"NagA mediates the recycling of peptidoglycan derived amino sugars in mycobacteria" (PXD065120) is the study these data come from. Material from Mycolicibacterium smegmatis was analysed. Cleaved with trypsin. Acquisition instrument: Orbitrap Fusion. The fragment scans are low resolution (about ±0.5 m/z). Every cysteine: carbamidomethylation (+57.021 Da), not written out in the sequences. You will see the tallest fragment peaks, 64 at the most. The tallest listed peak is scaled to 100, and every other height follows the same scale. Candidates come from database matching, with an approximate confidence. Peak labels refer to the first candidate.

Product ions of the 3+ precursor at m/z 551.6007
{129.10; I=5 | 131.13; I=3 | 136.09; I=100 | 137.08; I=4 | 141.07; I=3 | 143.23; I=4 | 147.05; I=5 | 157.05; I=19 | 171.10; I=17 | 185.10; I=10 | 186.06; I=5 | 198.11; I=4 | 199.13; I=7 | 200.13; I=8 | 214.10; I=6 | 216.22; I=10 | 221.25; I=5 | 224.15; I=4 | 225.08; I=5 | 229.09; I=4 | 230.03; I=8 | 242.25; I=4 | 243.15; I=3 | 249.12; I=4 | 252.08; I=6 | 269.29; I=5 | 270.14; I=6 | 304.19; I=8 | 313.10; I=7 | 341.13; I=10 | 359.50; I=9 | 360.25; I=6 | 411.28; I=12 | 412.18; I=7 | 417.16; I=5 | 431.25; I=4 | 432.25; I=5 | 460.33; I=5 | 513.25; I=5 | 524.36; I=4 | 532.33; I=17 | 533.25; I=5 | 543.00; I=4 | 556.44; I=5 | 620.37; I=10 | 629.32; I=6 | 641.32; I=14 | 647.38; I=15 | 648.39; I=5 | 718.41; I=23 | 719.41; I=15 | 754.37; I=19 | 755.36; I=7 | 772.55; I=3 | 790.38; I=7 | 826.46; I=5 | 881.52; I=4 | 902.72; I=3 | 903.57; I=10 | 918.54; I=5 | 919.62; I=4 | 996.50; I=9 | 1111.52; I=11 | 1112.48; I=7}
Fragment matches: y3 +GKR = 360.25 | y4 +A = 431.25 | y5 +T = 532.33 | y6 +D = 647.38 | y7 +A = 718.41 | y8 +Y = 881.52 | y9 +D = 996.50 | y10 +D = 1111.52 | y10(2+) = 556.44 | y1-H2O = 157.05 | b2-H2O = 198.11 | b2-NH3 = 199.13 | b3-NH3 = 270.14 | b4-NH3 = 341.13 | b5-H2O = 411.28 | b6-H2O = 524.36 | y4(2+) or b2 = 216.22 | Y immonium = 136.09 | y5 13C = 533.25 | y10 13C = 1112.48
First choice: QSAAAIDDYADTAGKR (confidence 0.99)
PTMs: none; Elemental formula: C68H109N21O27; Monoisotopic mass: 1651.7802 Da; Matched intensity: 50%; Cleavages seen: 8 of 15; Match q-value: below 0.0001; From protein: Short chain dehydrogenase (MSMEG_2026, A0QU00); Protein positions: 191-206; Organism: Mycolicibacterium smegmatis